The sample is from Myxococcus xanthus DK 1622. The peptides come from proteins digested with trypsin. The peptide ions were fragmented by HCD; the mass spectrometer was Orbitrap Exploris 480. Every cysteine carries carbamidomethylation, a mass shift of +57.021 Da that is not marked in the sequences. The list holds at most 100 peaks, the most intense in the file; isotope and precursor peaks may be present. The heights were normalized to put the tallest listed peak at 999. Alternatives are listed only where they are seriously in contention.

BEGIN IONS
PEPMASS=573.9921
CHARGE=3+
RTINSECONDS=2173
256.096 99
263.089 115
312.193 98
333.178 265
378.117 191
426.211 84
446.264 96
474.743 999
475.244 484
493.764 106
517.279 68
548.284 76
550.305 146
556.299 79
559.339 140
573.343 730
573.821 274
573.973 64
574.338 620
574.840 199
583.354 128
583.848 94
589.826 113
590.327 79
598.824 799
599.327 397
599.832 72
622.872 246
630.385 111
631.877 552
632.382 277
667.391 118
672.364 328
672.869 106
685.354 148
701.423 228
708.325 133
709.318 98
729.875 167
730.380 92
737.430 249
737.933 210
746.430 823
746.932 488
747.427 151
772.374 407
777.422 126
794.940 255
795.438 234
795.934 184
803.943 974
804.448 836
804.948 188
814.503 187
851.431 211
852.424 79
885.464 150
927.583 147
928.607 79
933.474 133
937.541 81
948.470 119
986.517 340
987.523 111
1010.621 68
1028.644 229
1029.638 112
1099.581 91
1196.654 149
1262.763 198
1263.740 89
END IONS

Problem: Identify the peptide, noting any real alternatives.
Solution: LDGTAPHTLLAALLGEK 0.99

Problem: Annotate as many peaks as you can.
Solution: 333.178: y_3; 446.264: y_4; 559.339: y_5; 583.354: y_11++; 622.872: y_12-H2O++; 630.385: y_6; 631.877: y_12++; 632.382: y_12++ isotope; 667.391: y_13++; 701.423: y_7; 737.430: y_15-H2O++; 737.933: y_15-H2O++ isotope; 746.430: y_15++; 746.932: y_15++ isotope; 747.427: y_15++ 2nd isotope; 794.940: y_16-H2O++; 795.438: y_16-H2O++ isotope; 795.934: y_16-H2O++ 2nd isotope; 803.943: y_16++; 804.448: y_16++ isotope; 804.948: y_16++ 2nd isotope; 814.503: y_8; 927.583: y_9; 1010.621: y_10-H2O; 1028.644: y_10; 1262.763: y_12
Apparently also in the isolation window: MMDFPLTLSHLMER, 3+, precursor 574.28. Ions: 263.089: b_2; 378.117: b_3; 548.284: y_4; 772.374: y_6; 885.464: y_7; 1196.654: y_10